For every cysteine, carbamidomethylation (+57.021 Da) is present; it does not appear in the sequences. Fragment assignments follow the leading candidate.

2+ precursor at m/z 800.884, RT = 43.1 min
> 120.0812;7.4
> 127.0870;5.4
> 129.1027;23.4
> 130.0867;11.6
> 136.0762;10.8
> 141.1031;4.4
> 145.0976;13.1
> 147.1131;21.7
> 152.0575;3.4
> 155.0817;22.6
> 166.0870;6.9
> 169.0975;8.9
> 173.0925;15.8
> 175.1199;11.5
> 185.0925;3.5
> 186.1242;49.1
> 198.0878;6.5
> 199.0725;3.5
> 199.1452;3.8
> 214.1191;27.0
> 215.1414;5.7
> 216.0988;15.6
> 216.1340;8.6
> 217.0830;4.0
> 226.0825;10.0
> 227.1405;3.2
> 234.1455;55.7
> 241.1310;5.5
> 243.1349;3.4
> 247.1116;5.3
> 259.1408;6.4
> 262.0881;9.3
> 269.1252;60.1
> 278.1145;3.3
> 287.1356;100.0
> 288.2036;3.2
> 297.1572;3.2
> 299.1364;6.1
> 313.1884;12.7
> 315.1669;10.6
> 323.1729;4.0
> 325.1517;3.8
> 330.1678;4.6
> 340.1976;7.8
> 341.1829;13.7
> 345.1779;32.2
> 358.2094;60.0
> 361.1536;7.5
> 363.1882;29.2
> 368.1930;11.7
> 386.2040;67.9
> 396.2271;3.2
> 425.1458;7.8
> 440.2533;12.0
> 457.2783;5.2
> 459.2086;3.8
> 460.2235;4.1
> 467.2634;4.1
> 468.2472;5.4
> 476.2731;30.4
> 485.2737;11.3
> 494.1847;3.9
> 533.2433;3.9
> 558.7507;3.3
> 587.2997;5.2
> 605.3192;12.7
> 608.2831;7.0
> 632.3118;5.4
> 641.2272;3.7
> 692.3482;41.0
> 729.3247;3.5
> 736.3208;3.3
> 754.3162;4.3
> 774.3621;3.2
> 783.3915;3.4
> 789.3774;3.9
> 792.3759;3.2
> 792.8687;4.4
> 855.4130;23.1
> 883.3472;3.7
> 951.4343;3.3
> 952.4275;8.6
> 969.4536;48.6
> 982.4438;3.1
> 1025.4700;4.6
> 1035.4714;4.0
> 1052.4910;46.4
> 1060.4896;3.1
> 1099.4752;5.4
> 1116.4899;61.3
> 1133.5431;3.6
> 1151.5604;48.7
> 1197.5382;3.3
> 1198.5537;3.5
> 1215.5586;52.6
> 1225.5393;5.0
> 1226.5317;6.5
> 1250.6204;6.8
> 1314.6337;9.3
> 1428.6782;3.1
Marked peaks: 147.11 = y1, 234.15 = y2, 363.19 = y3, 476.27 = y4, 605.32 = y5, 692.35 = y6, 855.41 = y7, 969.45 = y8, 1116.49 = y9, 558.75 = y9(2+), 1215.56 = y10, 608.28 = y10(2+), 1314.63 = y11, 1428.68 = y12, 173.09 = b2, 287.14 = b3, 386.20 = b4, 485.27 = b5, 632.31 = b6, 129.10 = y1-H2O, 130.09 = y1-NH3, 216.13 = y2-H2O, 345.18 = y3-H2O, 587.30 = y5-H2O, 952.43 = y8-NH3, 1052.49 = y9-CH4SO, 1151.56 = y10-CH4SO, 1197.54 = y10-H2O, 155.08 = b2-H2O, 269.13 = b3-H2O, 368.19 = b4-H2O, 467.26 = b5-H2O, 468.25 = b5-NH3, 729.32 = b7-NH3, 145.10 = a2, 259.14 = a3, 358.21 = a4, 457.28 = a5, 792.38 = precursor-NH3(2+), 186.12 = internal NV-CO, 198.09 = internal TN-H2O, 199.07 = internal SE-H2O, 199.15 = internal VV, 214.12 = internal NV, 215.14 = internal EI-CO, 216.10 = internal TN, 217.08 = internal SE, 243.13 = internal EI, 247.11 = internal VM[Oxidation], 262.09 = internal M[Oxidation]N, 278.11 = internal NY, 297.16 = internal TNV-H2O, 313.19 = internal NVV, 315.17 = internal TNV, 330.17 = internal SEI, 361.15 = internal VM[Oxidation]N, 459.21 = internal SEIE, 460.22 = internal NVVM[Oxidation], 136.08 = Y immonium
Leading candidate: ATNVVM[Oxidation]NYSEIESK (probable)
Modifications: oxidation on M6
Elemental formula: C67H109N17O26S
Monoisotopic mass: 1599.7450 Da
Share of listed intensity explained: 84%
Cleavages seen: 12 of 13
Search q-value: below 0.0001
Organism: Homo sapiens

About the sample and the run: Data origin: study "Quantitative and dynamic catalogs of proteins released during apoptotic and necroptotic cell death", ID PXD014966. The sample was obtained from Homo sapiens. Recorded for this sample: time: 1 h; method: label-free. Protein digestion was performed with trypsin. Fragmented by HCD.